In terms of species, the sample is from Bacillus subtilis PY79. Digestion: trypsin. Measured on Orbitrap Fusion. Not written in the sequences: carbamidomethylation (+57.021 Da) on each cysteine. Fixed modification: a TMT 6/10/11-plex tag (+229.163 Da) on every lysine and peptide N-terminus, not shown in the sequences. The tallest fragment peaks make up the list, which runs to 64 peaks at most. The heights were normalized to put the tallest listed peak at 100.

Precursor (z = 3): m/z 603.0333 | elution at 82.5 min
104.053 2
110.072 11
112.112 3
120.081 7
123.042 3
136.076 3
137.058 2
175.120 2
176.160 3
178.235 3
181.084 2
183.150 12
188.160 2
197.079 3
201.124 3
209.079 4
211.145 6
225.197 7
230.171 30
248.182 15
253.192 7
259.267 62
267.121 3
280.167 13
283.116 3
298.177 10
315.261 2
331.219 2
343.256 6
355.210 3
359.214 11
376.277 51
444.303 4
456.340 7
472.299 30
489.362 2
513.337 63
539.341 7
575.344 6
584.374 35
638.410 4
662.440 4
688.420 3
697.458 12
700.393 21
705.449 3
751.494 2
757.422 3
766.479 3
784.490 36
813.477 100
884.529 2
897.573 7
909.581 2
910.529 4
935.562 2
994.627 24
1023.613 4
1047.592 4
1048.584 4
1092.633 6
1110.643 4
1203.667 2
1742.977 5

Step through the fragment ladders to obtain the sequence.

Precursor m/z 603.0333, charge 3+, neutral mass 1806.078 Da.

y series | from C-terminus | start H2O + H+ (19.018):
y1 376.277: +357.259 = K(+229.16)
y2 513.337: +137.060 = H
y3 584.374: +71.037 = A
y4 697.458: +113.084 = L/I
y5 784.490: +87.032 = S
y6 897.573: +113.083 = L/I
y7 994.627: +97.054 = P
Beyond the last y ion, up to the whole peptide (MH+): 812.46 = residues not identified by this step

b-ion ladder, read starting at the N-terminus, from a single proton (1.007):
b1 359.214: +358.207 = E with the terminal +229.16
b2 472.299: +113.085 = L/I
b4 700.393: +228.094 = a gap consistent with D + L/I, or E + V, or M + P, or N + N
b5 813.477: +113.084 = L/I
b6 910.529: +97.052 = P
b7 1023.613: +113.084 = L/I
b8 1110.643: +87.030 = S

Result: EL[228.094]LPLSLAHK, incomplete where a mass is shown. Any L could be I.

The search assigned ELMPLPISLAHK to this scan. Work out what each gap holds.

228.094 Da is MP, whose residues add up to 228.093.
Its calculated mass is 1806.084 Da, and the precursor gives 1806.078.

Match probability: 99%
Ions assigned: 813.477 -> b5, 513.337 -> y2, 376.277 -> y1, 784.490 -> y5, 584.374 -> y3, 472.299 -> b2, 230.171 -> whole tag, 994.627 -> y7, 700.393 -> b4, 280.167 -> int(PIS-H2O), 697.458 -> y4, 183.150 -> int(PL-CO), 110.072 -> imm H, 359.214 -> b1, 298.177 -> int(PIS), 897.573 -> y6, 211.145 -> int(PL), 1092.633 -> b8-H2O, 575.344 -> a3, 1110.643 -> b8, 444.303 -> a2, 1023.613 -> b7, 910.529 -> b6, 201.124 -> int(IS), 766.479 -> y5-H2O, 104.053 -> imm M, 331.219 -> a1